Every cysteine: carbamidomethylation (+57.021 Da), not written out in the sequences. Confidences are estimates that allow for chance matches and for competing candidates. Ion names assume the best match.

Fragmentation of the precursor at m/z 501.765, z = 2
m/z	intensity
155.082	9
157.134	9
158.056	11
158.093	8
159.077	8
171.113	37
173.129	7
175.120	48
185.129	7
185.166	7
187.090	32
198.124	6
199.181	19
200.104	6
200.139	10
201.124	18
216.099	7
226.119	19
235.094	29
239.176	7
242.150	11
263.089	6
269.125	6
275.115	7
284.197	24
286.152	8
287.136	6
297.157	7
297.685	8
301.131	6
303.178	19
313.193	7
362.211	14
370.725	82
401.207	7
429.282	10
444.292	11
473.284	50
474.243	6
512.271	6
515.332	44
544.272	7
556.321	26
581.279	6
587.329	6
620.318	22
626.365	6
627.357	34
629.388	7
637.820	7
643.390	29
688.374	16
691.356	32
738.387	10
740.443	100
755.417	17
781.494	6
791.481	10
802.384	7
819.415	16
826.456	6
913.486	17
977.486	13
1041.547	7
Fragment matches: y1-NH3 at 158.093, y1 at 175.120, a2 at 235.094, b2 at 263.089, PQA internal at 297.157, y7-NH3^2 at 362.211, y7^2 at 370.725, y4 at 444.292, y5 at 515.332, y6-NH3 at 626.365, y6 at 643.390, y7 at 740.443
Sequences that fit:
1) MMPQALVGR, secure
PTMs: none | Formula: C42H75N13O11S2 | Monoisotopic mass: 1001.5150 Da | Matched intensity: 36% | Backbone bonds with an ion: 5 of 8 | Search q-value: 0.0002 | Protein's organism: Chlamydomonas reinhardtii | Measured neutral mass: 1001.515 Da | Order not shown by the fragments: L6-G8
Probable co-eluting peptide: VALIQSAQAM[Oxidation]GIQR, charge 3, m/z 501.28; its peaks: b2 at 171.113, b3 at 284.197, y2 at 303.178, y4 at 473.284, y5 at 620.318, y6 at 691.356, y7 at 819.415, y9 at 977.486

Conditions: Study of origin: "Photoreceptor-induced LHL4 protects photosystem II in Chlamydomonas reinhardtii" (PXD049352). Sample: Chlamydomonas reinhardtii. The protease used was trypsin. Spectra were acquired on Orbitrap Exploris 480.